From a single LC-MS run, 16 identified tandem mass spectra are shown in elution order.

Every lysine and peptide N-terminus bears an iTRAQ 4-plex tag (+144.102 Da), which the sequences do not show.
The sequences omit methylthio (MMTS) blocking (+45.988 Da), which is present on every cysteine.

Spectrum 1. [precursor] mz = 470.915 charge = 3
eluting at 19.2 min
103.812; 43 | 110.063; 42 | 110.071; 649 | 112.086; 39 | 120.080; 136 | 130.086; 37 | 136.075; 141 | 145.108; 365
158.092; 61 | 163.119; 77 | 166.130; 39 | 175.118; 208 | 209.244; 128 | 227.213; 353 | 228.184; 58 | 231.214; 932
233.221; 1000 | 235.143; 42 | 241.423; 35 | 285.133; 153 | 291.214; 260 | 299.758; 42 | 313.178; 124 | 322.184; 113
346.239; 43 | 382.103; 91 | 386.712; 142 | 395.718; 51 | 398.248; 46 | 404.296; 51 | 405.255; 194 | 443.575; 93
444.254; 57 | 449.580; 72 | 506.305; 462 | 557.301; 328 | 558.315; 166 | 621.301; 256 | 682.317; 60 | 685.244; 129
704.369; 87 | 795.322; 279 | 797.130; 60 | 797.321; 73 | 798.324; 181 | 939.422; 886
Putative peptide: M[Oxidation]TLDFHTNK 99%
Identified fragments:
291.214,y(1)
405.255,y(2)
506.305,y(3)
322.184,y(4)^2
395.718,y(5)^2
621.301,b(4)
313.178,y(4)-H2O^2
386.712,y(5)-H2O^2
557.301,b(4)-CH4SO
704.369,b(5)-CH4SO
449.580,precursor-CH4SO^3
110.071,immonium H
120.080,immonium F
145.108,intact tag

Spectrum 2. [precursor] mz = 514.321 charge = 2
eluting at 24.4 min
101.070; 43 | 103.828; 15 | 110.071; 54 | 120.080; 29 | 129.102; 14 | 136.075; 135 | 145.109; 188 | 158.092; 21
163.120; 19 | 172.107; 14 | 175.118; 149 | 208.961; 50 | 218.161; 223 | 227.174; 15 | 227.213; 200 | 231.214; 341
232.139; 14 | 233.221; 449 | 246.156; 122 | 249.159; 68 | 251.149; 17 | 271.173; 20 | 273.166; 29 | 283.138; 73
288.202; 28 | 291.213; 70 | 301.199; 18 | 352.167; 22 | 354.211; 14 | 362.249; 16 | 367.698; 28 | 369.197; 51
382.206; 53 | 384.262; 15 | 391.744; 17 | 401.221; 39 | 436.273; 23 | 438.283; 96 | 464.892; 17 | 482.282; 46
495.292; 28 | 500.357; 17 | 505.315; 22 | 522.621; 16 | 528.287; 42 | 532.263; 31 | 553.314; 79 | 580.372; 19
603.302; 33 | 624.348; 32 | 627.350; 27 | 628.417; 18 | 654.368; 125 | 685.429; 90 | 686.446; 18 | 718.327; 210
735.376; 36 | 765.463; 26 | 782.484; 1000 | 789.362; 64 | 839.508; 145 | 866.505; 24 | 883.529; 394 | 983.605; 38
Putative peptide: TPGQVLIR 99%
Identified fragments:
175.118,y(1)
288.202,y(2)
500.357,y(4)
628.417,y(5)
685.429,y(6)
782.484,y(7)
391.744,y(7)^2
246.156,b(1)
528.287,b(4)
627.350,b(5)
158.092,y(1)-NH3
271.173,y(2)-NH3
384.262,y(3)-NH3
765.463,y(7)-NH3
218.161,a(1)
505.315,precursor-H2O^2
283.138,internal PGQ
382.206,internal PGQV
495.292,internal PGQVL
101.070,immonium Q
145.109,intact tag
Likely also present: QQMADAVTALHGR (3+), giving y(2) 232.139, y(3) 369.197, b(2) 401.221, y(4) 482.282, b(3) 532.263, y(5) 553.314, b(4) 603.302, y(6) 654.368, b(5) 718.327, b(6) 789.362

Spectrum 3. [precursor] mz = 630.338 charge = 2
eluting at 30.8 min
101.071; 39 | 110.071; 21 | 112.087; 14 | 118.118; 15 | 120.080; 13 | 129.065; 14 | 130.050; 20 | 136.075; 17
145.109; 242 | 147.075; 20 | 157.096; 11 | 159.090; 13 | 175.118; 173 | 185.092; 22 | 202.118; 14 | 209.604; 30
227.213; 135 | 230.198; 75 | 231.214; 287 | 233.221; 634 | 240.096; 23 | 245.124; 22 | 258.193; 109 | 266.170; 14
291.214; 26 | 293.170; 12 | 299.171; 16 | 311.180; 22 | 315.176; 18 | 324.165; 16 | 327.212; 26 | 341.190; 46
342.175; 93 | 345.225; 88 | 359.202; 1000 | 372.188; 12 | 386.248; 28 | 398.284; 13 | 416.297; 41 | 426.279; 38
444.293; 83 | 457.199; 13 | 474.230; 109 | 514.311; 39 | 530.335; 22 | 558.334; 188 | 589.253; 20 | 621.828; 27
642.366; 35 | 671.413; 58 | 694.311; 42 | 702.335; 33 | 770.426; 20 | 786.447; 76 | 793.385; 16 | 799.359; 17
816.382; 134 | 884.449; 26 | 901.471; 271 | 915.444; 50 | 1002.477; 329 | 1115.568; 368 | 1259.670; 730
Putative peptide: LSVNIDDPSR 99%
Identified fragments:
175.118,y(1)
359.202,y(3)
474.230,y(4)
589.253,y(5)
702.335,y(6)
816.382,y(7)
915.444,y(8)
1002.477,y(9)
258.193,b(1)
345.225,b(2)
444.293,b(3)
558.334,b(4)
671.413,b(5)
786.447,b(6)
901.471,b(7)
245.124,y(2)-NH3
341.190,y(3)-H2O
342.175,y(3)-NH3
457.199,y(4)-NH3
799.359,y(7)-NH3
327.212,b(2)-H2O
426.279,b(3)-H2O
884.449,b(7)-NH3
230.198,a(1)
416.297,a(3)
621.828,precursor-NH3^2
1259.670,precursor
157.096,internal PS-CO
185.092,internal PS
112.087,immonium R-NH3
145.109,intact tag

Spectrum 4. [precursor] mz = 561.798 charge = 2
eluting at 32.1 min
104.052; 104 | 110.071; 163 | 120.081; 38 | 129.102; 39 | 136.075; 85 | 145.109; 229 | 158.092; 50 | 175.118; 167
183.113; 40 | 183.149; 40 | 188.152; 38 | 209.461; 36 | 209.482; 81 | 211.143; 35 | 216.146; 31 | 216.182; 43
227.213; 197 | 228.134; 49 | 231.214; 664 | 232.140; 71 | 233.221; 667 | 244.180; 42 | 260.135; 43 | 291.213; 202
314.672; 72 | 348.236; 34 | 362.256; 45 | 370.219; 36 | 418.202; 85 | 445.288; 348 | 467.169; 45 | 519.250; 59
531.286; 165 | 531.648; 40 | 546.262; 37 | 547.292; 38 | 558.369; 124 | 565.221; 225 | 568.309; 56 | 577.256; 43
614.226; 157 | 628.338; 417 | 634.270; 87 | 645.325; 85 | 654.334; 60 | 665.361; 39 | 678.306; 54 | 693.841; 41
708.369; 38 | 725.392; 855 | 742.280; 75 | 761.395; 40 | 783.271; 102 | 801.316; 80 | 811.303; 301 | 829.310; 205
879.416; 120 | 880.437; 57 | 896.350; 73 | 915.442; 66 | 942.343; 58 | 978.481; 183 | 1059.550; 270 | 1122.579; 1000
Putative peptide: VGCDLPGK 90%
Identified fragments:
291.213,y(1)
348.236,y(2)
445.288,y(3)
558.369,y(4)
879.416,y(7)
244.180,b(1)
565.221,b(4)
678.306,b(5)
216.182,a(1)
1122.579,precursor
145.109,intact tag

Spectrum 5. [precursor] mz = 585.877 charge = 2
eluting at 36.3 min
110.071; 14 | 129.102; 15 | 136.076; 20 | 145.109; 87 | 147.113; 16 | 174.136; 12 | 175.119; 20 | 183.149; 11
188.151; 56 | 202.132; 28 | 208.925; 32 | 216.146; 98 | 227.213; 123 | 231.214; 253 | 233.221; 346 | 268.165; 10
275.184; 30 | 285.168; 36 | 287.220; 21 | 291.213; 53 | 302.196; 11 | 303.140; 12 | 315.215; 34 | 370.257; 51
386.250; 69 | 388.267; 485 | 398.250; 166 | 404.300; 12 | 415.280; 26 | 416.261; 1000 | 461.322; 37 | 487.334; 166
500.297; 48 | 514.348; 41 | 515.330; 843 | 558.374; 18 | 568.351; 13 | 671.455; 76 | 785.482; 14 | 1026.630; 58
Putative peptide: GIANPLGIK 90%
Identified fragments:
291.213,y(1)
404.300,y(2)
461.322,y(3)
671.455,y(5)
202.132,b(1)
315.215,b(2)
386.250,b(3)
500.297,b(4)
174.136,a(1)
287.220,a(2)
145.109,intact tag

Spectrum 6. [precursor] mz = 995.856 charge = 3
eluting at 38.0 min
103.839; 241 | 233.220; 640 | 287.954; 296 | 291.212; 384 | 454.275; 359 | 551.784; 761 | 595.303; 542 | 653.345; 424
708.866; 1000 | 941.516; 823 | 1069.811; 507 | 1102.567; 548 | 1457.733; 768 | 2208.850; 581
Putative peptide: KAAGAGEGGDSVQLPTETSPYVQYK 90%
Identified fragments:
291.212,y(1)
454.275,y(2)
941.516,y(6)
1102.567,b(10)
551.784,b(10)^2
595.303,b(11)^2
708.866,b(13)^2

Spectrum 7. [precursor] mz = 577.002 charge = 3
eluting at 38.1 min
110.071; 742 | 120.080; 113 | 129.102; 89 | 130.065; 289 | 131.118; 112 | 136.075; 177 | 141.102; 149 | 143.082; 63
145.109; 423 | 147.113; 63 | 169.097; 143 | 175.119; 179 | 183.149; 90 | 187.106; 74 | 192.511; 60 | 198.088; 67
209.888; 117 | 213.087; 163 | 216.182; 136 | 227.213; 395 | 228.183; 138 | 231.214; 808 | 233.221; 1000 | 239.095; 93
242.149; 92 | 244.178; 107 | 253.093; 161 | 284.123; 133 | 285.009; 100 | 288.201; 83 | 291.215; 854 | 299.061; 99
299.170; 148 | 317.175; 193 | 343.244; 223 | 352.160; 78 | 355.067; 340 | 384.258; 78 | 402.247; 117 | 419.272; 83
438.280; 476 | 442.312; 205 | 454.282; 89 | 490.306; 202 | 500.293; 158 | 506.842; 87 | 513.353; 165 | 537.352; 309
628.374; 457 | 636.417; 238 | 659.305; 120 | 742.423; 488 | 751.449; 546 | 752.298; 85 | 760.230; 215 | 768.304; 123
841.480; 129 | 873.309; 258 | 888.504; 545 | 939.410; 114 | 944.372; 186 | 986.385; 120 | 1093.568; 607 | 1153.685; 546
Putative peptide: VVVADNVHDVVFK 99%
Identified fragments:
291.215,y(1)
438.280,y(2)
537.352,y(3)
636.417,y(4)
751.449,y(5)
888.504,y(6)
244.178,b(1)
343.244,b(2)
442.312,b(3)
513.353,b(4)
628.374,b(5)
742.423,b(6)
841.480,b(7)
1093.568,b(9)
216.182,a(1)
253.093,internal HD
352.160,internal VHD
110.071,immonium H
120.080,immonium F
145.109,intact tag

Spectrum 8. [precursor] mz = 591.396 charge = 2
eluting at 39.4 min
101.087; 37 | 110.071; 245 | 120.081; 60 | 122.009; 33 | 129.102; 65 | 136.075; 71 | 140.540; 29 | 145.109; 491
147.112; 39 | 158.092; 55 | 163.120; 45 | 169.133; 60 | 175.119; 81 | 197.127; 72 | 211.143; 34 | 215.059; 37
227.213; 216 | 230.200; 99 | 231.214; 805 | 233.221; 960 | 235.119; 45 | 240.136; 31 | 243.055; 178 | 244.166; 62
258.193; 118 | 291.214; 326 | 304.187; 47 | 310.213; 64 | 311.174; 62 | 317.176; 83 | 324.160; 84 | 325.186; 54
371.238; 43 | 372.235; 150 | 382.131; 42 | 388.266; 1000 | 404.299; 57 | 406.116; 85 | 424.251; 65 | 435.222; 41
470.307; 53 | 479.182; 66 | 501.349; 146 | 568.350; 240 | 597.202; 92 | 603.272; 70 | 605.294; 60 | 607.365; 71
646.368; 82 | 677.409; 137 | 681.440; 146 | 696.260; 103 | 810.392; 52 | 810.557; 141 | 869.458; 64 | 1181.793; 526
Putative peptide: INPVLLPK 99%
Identified fragments:
291.214,y(1)
388.266,y(2)
501.349,y(3)
810.557,y(6)
258.193,b(1)
372.235,b(2)
568.350,b(4)
681.440,b(5)
371.238,y(2)-NH3
230.200,a(1)
310.213,internal PVL
424.251,internal NPVL
145.109,intact tag

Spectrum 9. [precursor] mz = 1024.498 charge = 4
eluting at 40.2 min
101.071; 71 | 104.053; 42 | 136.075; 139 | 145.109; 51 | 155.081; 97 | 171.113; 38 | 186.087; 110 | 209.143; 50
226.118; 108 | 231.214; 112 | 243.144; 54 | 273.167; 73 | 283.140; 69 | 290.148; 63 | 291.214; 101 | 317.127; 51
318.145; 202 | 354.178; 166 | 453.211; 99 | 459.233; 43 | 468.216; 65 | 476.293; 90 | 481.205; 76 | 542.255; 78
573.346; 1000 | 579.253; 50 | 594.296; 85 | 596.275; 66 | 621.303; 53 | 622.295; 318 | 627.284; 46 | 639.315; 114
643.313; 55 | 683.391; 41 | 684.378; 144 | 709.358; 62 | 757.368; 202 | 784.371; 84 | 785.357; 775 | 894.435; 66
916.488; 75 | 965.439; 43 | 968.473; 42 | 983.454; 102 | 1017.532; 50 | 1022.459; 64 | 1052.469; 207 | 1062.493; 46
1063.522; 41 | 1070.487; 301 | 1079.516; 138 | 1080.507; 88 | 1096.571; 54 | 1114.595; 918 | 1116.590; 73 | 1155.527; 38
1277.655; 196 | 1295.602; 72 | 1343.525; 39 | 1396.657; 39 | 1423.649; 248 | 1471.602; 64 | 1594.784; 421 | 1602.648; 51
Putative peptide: QQGYYPTSPQQPGQGQQLGQGQPGYYPTSQQPGQK 90%
Identified fragments:
291.214,y(1)
476.293,y(3)
573.346,y(4)
916.488,y(7)
1017.532,y(8)
1114.595,y(9)
1277.655,y(10)
1594.784,y(13)
273.167,b(1)
621.303,b(4)
784.371,b(5)
684.378,y(5)-NH3
1096.571,y(9)-H2O
965.439,b(7)-NH3
1052.469,b(8)-NH3
155.081,internal PG
171.113,internal LG
186.087,internal QG
226.118,internal PQ
283.140,internal QPG
318.145,internal PGY
354.178,internal PQQ
468.216,internal PGQGQ
481.205,internal GYYP
542.255,internal PTSQQ
596.275,internal PGQGQQ
101.071,immonium Q
136.075,immonium Y
145.109,intact tag

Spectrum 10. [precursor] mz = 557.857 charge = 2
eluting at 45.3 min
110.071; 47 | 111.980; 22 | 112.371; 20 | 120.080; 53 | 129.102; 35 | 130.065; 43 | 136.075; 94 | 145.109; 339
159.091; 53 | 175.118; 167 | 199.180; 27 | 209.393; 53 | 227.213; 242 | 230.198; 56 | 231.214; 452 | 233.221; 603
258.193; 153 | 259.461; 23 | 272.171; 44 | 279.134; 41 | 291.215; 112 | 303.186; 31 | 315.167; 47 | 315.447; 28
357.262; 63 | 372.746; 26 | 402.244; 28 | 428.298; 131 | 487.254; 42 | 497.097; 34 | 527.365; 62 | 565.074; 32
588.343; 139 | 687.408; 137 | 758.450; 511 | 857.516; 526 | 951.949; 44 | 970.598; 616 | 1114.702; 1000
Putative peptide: LVAVSQVVR 99%
Identified fragments:
175.118,y(1)
588.343,y(5)
687.408,y(6)
758.450,y(7)
857.516,y(8)
258.193,b(1)
357.262,b(2)
428.298,b(3)
527.365,b(4)
230.198,a(1)
1114.702,precursor
315.167,internal VSQ
145.109,intact tag

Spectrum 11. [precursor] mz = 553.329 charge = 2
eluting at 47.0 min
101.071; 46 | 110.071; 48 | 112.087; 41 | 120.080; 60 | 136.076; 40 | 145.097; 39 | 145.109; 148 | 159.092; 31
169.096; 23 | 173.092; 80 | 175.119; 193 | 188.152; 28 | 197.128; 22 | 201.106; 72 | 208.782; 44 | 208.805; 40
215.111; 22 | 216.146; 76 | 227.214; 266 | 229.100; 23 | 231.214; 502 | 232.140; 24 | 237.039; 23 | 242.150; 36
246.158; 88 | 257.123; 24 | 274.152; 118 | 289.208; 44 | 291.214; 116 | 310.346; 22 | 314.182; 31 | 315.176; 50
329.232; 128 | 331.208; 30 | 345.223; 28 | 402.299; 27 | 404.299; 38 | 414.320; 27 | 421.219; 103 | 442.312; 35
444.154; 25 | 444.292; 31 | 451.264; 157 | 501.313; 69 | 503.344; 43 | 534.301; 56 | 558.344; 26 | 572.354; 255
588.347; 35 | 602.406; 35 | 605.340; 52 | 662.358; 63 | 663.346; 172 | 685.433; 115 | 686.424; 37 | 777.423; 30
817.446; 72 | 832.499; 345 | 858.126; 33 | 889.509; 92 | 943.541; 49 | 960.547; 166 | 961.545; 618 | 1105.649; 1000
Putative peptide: EFIAGIVGR 99%
Identified fragments:
175.119,y(1)
232.140,y(2)
331.208,y(3)
444.292,y(4)
501.313,y(5)
572.354,y(6)
685.433,y(7)
832.499,y(8)
274.152,b(1)
421.219,b(2)
534.301,b(3)
605.340,b(4)
662.358,b(5)
215.111,y(2)-NH3
314.182,y(3)-NH3
246.158,a(1)
1105.649,precursor
242.150,internal IAG
112.087,immonium R-NH3
120.080,immonium F
145.109,intact tag
Likely also present: ALIPDLYR (2+), giving b(2) 329.232, b(3) 442.312, y(3) 451.264, y(5) 663.346, y(7) 889.509

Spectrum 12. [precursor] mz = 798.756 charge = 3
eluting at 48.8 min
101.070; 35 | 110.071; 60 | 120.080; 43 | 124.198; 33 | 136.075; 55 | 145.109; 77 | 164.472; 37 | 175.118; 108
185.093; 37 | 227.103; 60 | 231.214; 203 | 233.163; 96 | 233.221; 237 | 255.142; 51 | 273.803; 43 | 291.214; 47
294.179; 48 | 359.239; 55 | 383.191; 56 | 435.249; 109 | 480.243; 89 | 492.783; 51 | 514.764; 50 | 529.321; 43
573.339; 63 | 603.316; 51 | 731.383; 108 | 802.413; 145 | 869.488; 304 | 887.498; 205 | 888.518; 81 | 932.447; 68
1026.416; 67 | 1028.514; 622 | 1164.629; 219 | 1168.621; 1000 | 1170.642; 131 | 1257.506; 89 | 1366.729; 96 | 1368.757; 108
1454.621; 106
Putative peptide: RLDLSASPPVADPEAGAFPSPR 90%
Identified fragments:
175.118,y(1)
603.316,y(5)
731.383,y(7)
802.413,y(8)
1028.514,y(10)
514.764,y(10)^2
529.321,b(3)
887.498,b(7)
492.783,b(8)^2
1366.729,b(12)
255.142,y(2)-NH3
869.488,b(7)-H2O
435.249,b(7)-H2O^2
294.179,internal PPV
383.191,internal PVAD
480.243,internal PPVAD
120.080,immonium F
145.109,intact tag

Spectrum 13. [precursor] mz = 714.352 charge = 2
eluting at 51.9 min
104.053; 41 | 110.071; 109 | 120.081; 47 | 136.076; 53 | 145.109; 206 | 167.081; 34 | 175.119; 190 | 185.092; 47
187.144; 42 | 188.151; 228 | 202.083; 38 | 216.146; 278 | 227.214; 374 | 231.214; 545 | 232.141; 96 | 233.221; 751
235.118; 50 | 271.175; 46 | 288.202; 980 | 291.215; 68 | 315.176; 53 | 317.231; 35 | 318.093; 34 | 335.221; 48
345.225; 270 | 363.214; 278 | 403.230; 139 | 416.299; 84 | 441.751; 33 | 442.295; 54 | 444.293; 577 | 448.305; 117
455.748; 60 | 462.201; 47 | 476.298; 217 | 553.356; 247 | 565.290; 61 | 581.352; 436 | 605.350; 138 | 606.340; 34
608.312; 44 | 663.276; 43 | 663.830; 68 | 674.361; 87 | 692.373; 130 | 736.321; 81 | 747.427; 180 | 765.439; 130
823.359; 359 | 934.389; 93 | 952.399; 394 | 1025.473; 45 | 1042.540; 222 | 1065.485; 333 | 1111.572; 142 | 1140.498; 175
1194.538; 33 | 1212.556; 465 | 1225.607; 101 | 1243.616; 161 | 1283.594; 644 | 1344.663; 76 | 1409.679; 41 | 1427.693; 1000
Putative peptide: AFLESMSDDLR 99%
Identified fragments:
175.119,y(1)
288.202,y(2)
403.230,y(3)
823.359,y(7)
952.399,y(8)
1065.485,y(9)
1212.556,y(10)
216.146,b(1)
363.214,b(2)
476.298,b(3)
692.373,b(5)
1025.473,b(8)
1140.498,b(9)
271.175,y(2)-NH3
934.389,y(8)-H2O
1194.538,y(10)-H2O
674.361,b(5)-H2O
188.151,a(1)
335.221,a(2)
448.305,a(3)
1427.693,precursor
318.093,internal SDD
104.053,immonium M
120.081,immonium F
145.109,intact tag

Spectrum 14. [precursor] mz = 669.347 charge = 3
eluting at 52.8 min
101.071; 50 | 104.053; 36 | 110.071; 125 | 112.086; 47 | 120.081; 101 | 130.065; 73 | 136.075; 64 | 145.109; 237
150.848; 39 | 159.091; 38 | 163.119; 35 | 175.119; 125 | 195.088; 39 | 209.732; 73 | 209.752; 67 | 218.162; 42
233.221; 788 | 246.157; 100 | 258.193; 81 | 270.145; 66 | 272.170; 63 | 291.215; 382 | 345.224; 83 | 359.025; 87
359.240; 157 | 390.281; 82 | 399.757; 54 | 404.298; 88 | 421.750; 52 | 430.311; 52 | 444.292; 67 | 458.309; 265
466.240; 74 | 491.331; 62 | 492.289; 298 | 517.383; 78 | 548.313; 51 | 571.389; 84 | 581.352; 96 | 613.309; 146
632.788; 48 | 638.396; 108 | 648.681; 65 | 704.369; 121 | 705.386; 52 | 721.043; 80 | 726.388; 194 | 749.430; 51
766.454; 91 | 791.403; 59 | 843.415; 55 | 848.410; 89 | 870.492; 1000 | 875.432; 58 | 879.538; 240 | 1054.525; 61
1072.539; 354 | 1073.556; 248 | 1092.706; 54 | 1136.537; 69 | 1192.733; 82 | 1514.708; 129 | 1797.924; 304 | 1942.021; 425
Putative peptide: LFPRPDPTM[Oxidation]SPDFLGR 90%
Identified fragments:
175.119,y(1)
345.224,y(3)
492.289,y(4)
704.369,y(6)
791.403,y(7)
1136.537,y(10)
258.193,b(1)
870.492,b(6)
1072.539,y(10)-CH4SO
466.240,internal PRPD
104.053,immonium M
112.086,immonium R-NH3
120.081,immonium F
145.109,intact tag

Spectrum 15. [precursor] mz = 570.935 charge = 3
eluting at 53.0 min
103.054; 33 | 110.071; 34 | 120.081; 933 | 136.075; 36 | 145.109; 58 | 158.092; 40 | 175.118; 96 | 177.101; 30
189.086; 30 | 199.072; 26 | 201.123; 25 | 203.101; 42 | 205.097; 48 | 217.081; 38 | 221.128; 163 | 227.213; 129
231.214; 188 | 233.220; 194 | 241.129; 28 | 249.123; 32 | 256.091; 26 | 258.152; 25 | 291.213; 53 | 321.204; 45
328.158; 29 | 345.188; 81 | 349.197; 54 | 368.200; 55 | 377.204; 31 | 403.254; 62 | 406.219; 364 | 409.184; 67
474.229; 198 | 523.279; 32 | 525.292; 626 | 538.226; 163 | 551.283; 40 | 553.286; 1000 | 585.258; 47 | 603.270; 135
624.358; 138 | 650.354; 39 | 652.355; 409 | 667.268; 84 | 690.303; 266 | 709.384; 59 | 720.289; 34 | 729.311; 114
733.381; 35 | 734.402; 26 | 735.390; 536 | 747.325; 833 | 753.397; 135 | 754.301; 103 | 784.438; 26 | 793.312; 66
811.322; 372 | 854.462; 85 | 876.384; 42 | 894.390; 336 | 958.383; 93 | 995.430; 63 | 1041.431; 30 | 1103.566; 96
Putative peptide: GFGFVTFGSEESM[Oxidation]R 99%
Identified fragments:
175.118,y(1)
409.184,y(3)
205.097,y(3)^2
538.226,y(4)
667.268,y(5)
754.301,y(6)
811.322,y(7)
958.383,y(8)
349.197,b(2)
406.219,b(3)
553.286,b(4)
652.355,b(5)
753.397,b(6)
158.092,y(1)-NH3
258.152,y(2)-CH4SO
345.188,y(3)-CH4SO
474.229,y(4)-CH4SO
603.270,y(5)-CH4SO
690.303,y(6)-CH4SO
747.325,y(7)-CH4SO
793.312,y(7)-H2O
894.390,y(8)-CH4SO
1041.431,y(9)-H2O
735.390,b(6)-H2O
321.204,a(2)
525.292,a(4)
624.358,a(5)
189.086,internal SE-CO
199.072,internal SE-H2O
201.123,internal VT
217.081,internal SE
221.128,internal TF-CO
249.123,internal TF
120.081,immonium F
145.109,intact tag

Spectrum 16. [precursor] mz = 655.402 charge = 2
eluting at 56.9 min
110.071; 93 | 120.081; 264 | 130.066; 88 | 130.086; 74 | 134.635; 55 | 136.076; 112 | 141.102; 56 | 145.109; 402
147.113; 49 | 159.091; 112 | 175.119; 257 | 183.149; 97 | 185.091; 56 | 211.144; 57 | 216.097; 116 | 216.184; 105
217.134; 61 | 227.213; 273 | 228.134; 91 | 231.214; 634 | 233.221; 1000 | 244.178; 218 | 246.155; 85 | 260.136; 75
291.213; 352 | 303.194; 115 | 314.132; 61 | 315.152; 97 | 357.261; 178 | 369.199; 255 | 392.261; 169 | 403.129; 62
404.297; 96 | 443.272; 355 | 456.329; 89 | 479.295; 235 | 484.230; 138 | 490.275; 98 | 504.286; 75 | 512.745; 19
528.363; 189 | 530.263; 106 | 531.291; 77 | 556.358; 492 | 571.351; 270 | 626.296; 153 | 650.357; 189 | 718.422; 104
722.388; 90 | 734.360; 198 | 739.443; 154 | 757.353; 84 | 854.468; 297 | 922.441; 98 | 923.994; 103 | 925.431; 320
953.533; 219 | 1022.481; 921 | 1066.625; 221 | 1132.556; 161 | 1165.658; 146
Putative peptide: VIVDFLSTK 99%
Identified fragments:
291.213,y(1)
392.261,y(2)
479.295,y(3)
739.443,y(5)
854.468,y(6)
953.533,y(7)
1066.625,y(8)
244.178,b(1)
357.261,b(2)
456.329,b(3)
571.351,b(4)
718.422,b(5)
216.184,a(1)
120.081,immonium F
145.109,intact tag

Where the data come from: Organisms in this study: Triticum aestivum and Triticum turgidum subsp. durum. Amylase/trypsin inhibitors (ATIs) were silenced in common wheat (Bobwhite, by RNAi) and durum wheat (Svevo, by CRISPR-Cas9 editing), and controls and silenced lines were compared by several LC-MS/MS quantitation approaches. In this iTRAQ dataset each durum or common wheat repetition combined the control cultivar (two channels) and one silenced line (two channels) in a 4-plex, fractionated into 12 high-pH fractions. The protein sample was treated with trypsin for digestion. For these measurements the instrument was Q Exactive HF.